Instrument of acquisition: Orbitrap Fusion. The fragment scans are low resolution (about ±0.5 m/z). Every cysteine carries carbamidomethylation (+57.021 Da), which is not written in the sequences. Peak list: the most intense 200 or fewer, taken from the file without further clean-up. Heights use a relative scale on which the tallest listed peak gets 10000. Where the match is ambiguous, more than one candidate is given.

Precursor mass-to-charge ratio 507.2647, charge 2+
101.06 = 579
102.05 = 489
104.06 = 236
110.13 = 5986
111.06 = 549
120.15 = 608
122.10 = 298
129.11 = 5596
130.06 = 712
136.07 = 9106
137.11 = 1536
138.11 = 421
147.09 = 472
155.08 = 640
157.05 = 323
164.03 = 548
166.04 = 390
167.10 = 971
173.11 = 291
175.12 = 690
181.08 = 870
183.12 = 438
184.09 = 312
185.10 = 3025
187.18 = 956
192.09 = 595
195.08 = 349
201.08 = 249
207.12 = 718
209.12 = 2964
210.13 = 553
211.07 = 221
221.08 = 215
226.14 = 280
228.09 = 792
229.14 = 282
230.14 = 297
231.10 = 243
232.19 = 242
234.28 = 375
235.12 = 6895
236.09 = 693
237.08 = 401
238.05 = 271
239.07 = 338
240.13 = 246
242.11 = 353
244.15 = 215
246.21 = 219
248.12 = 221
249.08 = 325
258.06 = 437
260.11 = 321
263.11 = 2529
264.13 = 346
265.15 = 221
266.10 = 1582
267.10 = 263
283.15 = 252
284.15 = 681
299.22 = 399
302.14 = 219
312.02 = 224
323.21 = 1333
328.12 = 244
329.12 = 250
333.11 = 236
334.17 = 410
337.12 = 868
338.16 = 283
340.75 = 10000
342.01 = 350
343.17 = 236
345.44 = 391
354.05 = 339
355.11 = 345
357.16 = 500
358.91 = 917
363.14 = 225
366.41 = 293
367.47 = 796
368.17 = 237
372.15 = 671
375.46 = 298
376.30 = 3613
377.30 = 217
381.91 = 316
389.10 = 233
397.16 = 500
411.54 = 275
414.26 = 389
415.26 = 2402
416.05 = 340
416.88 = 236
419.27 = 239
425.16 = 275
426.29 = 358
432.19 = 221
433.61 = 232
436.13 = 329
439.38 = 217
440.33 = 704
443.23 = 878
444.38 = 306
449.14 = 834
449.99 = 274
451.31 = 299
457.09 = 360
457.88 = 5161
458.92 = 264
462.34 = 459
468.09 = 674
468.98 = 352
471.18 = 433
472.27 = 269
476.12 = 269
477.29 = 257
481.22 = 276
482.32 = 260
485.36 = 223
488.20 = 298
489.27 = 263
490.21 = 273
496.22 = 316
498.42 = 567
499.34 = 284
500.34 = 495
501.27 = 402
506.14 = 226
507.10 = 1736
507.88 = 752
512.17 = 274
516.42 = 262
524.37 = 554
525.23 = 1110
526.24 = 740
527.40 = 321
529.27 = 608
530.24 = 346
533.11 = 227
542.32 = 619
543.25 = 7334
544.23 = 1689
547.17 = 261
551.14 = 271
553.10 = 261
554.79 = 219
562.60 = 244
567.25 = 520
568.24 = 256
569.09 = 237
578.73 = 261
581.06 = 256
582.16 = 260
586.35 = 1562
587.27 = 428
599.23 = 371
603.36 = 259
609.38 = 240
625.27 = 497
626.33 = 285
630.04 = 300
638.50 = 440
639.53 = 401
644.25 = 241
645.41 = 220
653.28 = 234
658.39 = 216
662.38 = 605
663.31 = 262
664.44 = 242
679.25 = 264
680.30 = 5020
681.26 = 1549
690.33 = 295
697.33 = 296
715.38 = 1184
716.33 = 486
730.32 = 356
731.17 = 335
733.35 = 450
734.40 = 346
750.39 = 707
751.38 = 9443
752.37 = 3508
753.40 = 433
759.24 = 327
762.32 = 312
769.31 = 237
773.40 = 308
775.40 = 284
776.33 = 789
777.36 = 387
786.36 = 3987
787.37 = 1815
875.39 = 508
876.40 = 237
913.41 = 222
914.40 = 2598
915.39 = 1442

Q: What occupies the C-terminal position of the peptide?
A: It is arginine (R).

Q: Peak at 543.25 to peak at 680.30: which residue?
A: They sit 137.05 apart, and that matches histidine (H) (residue mass 137.06).

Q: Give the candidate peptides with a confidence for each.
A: VYAHQMVR(+10.01)
Match confidence: very strong, 99%
Competing matches: none

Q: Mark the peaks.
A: 185.10 is y(1) | 284.15 is y(2) | 415.26 is y(3) | 543.25 is y(4) | 680.30 is y(5) | 340.75 is y(5)^2 | 751.38 is y(6) | 376.30 is y(6)^2 | 914.40 is y(7) | 457.88 is y(7)^2 | 263.11 is b(2) | 334.17 is b(3) | 471.18 is b(4) | 599.23 is b(5) | 730.32 is b(6) | 167.10 is y(1)-18 | 266.10 is y(2)-18 | 525.23 is y(4)-18 | 235.12 is a(2) | 443.23 is a(4) | 104.06 is immonium M | 110.13 is immonium H | 136.07 is immonium Y | 544.23 is y(4) M+1 | 681.26 is y(5) M+1 | 752.37 is y(6) M+1 | 915.39 is y(7) M+1

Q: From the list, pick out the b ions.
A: b2, b3, b4, b5 and b6.

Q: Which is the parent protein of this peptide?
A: DNA mismatch repair protein Mlh1 (MLH1, P40692), residues 378 to 385.